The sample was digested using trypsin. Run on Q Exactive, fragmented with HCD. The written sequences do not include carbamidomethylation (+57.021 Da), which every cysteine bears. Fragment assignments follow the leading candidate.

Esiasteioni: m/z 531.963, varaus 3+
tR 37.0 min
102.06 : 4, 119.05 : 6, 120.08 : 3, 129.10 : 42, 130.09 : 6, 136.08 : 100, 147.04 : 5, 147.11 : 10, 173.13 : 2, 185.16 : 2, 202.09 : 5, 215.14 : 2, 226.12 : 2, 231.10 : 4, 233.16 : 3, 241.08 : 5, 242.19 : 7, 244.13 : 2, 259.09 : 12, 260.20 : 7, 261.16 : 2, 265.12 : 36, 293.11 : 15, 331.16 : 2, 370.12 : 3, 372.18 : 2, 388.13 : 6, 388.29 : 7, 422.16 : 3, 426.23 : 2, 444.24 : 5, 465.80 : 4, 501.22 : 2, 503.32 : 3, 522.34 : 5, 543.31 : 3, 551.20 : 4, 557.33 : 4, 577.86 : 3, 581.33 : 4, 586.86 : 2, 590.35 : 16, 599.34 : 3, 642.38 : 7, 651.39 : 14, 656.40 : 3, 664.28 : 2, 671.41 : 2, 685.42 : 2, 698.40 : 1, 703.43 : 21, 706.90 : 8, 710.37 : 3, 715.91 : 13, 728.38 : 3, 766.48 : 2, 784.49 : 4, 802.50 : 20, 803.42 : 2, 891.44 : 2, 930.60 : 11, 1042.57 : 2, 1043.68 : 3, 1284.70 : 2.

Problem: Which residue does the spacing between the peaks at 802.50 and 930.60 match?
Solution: Between the peaks lies a gap of 128.10, matching lysine (K), for which the residue mass is 128.09.

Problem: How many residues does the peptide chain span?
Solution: 13 amino acid residues.

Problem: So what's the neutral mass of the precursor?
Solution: Subtract 1.00728 from the m/z and multiply the result by 3: 1592.867 Da.

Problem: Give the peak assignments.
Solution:
  147.11 y1 +K
  260.20 y2 +L
  388.29 y3 +K
  503.32 y4 +D
  590.35 y5 +S
  703.43 y6 +L
  802.50 y7 +V
  930.60 y8 +K
  465.80 y8 2+
  1043.68 y9 +I
  522.34 y9 2+
  586.86 y10 2+ +E
  651.39 y11 2+ +E
  715.91 y12 2+ +E
  293.11 b2 +YE
  422.16 b3 +E
  551.20 b4 +E
  664.28 b5 +I
  891.44 b7 +KV
  129.10 y1-H2O
  130.09 y1-NH3
  242.19 y2-H2O
  685.42 y6-H2O
  784.49 y7-H2O
  577.86 y10-H2O 2+
  642.38 y11-H2O 2+
  706.90 y12-H2O 2+
  265.12 a2
  231.10 int(EE-CO)
  241.08 int(EE-H2O)
  244.13 int(DK)
  259.09 int(EE)
  331.16 int(SDK)
  370.12 int(EEE-H2O)
  372.18 int(EEI)
  388.13 int(EEE)
  444.24 int(LSDK)
  501.22 int(EEEI)
  102.06 immonium E
  136.08 immonium Y

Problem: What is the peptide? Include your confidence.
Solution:
* YEEEIKVLSDKLK (99%)

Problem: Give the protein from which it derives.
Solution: Tropomyosin alpha-1 chain (TPM1, P09493), residues 221 to 233.

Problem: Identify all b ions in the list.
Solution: b2, b3, b4, b5 and b7.

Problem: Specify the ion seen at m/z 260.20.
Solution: The signal at m/z 260.20 is annotated y2: the last 2 residues (LK), charge 1+.

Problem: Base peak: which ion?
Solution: mz=136.08; ion=immonium Y; description=the immonium ion of tyrosine